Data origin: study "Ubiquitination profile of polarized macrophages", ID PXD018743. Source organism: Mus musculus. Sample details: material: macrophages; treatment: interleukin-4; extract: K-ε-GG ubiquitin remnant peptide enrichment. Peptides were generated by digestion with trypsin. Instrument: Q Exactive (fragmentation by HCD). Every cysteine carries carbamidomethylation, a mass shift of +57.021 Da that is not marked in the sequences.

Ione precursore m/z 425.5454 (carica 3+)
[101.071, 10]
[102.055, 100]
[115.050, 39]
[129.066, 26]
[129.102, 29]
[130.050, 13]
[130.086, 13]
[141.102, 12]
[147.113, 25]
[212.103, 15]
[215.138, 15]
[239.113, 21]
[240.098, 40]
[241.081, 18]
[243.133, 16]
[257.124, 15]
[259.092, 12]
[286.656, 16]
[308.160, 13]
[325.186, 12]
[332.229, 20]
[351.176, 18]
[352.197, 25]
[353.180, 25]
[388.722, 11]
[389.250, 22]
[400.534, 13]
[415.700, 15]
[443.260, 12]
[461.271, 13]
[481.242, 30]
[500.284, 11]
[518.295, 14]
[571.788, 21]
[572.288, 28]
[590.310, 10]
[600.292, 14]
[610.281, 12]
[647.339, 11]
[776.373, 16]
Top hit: QQLEEEEK[GG]K
Conf.: 0.99
Modified residues: a diglycine remnant of ubiquitin on K8 | Formula: C52H87N15O22 | Calculated mass: 1273.6150 Da | Precursor mass error: -0.5 ppm | Intensity explained: 52% | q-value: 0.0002 | Protein: Ceramide kinase (Cerk, Q8K4Q7) | Precursor neutral mass: 1273.614 Da | Stretches of unproven order: L3-E4
Fragment matches:
a1	101.07
imm. E	102.06
y1-H2O	129.10
y1-NH3	130.09
y1	147.11
b2-H2O	239.11
b2-NH3	240.10
b2	257.12
b3-H2O	352.20
b3-NH3	353.18
y2	389.25
b4-H2O	481.24
y3-H2O	500.28
y3	518.30
b5-H2O	610.28
y4	647.34
y5	776.37